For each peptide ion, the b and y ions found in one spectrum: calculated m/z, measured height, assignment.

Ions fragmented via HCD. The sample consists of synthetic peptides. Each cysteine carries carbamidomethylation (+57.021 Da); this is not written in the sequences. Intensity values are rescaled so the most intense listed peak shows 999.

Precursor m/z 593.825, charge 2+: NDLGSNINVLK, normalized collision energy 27
147.1128 120 y1
230.0771 989 b2
260.1969 160 y2
343.1612 539 b3
359.2653 50 y3
400.1827 50 b4
473.3082 140 y4
479.2900 80 y9++
487.2147 10 b5
586.3923 70 y5
700.4352 100 y6
714.3417 20 b7
787.4672 180 y7
844.4887 999 y8
927.4531 30 b9
957.5728 330 y9
1072.5997 30 y10

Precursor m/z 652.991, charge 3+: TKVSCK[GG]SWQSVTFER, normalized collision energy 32
175.1190 160 y1
226.1186 30 y3++
230.1499 260 b2
304.1616 40 y2
329.2183 160 b3
416.2504 40 b4
451.2299 140 y3
453.2291 20 b7++
546.2687 30 b8++
552.2776 539 y4
576.2810 50 b5
610.2980 10 b9++
651.3461 270 y5
691.3466 30 y10++
738.3781 999 y6
771.3619 20 y11++
814.8779 20 y12++
818.4189 70 b6
864.4121 40 y13++
866.4366 480 y7
905.4509 100 b7
1052.5160 150 y8
1091.5303 50 b8
1139.5480 200 y9
1381.6859 20 y10

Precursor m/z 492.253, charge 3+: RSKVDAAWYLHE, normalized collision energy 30
148.0604 60 y1
236.1555 80 b4++
244.1404 60 b2
285.1194 999 y2
293.6690 420 b5++
329.1876 280 b6++
364.7061 180 b7++
372.2354 190 b3
374.1767 90 y5++
398.2034 300 y3
457.7458 180 b8++
471.3038 240 b4
539.2775 190 b9++
561.2667 480 y4
586.3307 300 b5
595.8195 120 b10++
657.3679 190 b6
664.3489 50 b11++
728.4050 310 b7
747.3461 599 y5
818.3832 250 y6
889.4203 130 y7
914.4843 50 b8
1004.4472 70 y8
1077.5476 60 b9

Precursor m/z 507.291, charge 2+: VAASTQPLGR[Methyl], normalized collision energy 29
171.1128 609 b2
189.1346 50 y1
242.1499 190 b3
246.1561 50 y2
292.6794 10 y5++
329.1819 50 b4
343.2032 40 y6++
359.2401 10 y3
386.7192 10 y7++
422.2378 10 y8++
430.2296 10 b5
456.2929 999 y4
558.2882 110 b6
584.3515 260 y5
685.3992 300 y6
768.4250 60 b8
772.4312 450 y7
843.4683 649 y8
914.5054 180 y9

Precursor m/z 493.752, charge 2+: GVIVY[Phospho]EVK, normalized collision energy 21
147.1128 20 y1
157.0972 160 b2
246.1812 30 y2
270.1812 210 b3
369.2496 50 b4
415.7066 999 y6++
465.2408 10 y7++
618.2535 280 y4
717.3219 549 y5
830.4059 490 y6
840.3903 10 b7

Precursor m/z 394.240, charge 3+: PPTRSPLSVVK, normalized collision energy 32
147.1128 709 y1
226.6344 30 b4++
246.1812 380 y2
270.1505 60 b5++
318.6768 30 b6++
345.2496 40 y3
375.2189 120 b7++
418.7349 380 b8++
432.2816 90 y4
452.2616 20 b4
468.2691 70 b9++
493.8033 90 y9++
539.2936 30 b5
542.3297 999 y10++
642.4185 20 y6
729.4505 20 y7
749.4304 40 b7
836.4625 260 b8
935.5309 160 b9